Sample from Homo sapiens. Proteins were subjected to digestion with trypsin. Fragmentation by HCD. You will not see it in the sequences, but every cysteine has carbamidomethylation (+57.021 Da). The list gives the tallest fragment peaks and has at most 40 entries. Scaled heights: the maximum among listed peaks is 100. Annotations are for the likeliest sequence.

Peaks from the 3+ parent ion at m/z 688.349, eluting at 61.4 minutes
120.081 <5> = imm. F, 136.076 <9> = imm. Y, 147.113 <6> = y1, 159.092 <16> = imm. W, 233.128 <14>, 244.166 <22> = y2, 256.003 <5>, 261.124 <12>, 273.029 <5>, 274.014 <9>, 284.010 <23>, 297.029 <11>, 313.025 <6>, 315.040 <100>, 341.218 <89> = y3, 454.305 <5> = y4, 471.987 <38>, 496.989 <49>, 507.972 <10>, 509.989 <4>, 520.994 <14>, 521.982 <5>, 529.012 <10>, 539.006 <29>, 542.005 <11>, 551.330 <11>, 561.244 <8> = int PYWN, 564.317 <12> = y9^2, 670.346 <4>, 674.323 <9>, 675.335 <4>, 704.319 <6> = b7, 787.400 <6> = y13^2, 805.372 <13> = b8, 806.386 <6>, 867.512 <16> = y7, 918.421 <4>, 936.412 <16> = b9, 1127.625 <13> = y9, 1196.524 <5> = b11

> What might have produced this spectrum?
FPSTGVDTMPYWNLLPPK
Estimated confidence: 0.99
Lower-ranked matches: nothing close

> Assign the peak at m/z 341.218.
The ion y3 gives the peak at m/z 341.218; it corresponds to the last 3 residues (PPK), charge 1+.

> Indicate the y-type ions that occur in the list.
y1, y2, y3, y4, y7, y9 and y13.

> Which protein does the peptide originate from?
Mediator of RNA polymerase II transcription subunit 24 (MED24, O75448), residues 687 to 704.